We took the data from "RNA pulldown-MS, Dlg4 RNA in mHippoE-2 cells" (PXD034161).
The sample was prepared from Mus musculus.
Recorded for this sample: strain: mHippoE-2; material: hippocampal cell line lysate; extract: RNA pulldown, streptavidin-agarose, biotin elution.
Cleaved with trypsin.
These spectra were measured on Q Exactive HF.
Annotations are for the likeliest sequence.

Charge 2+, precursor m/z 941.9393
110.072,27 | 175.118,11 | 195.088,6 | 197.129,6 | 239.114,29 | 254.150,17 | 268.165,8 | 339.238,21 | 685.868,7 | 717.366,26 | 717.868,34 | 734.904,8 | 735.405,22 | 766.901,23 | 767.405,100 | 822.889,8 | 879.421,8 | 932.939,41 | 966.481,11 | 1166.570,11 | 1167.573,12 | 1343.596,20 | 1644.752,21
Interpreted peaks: 175.12 (y1+); 966.48 (y7+); 1343.60 (y10+); 1644.75 (y13+); 822.89 (y13++); 239.11 (b2+); 932.94 (prec-H2O++); 110.07 (H immonium)
Suggested sequence: HTTSIFDDFSHYEKR
Estimated probability: 0.90
Mods: none | Molecular formula: C84H119N23O27 | Calculated monoisotopic mass: 1881.8646 Da | Explained intensity: 35% | Cleavages seen: 4 of 14 | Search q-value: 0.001 | Observed mass: 1881.864 Da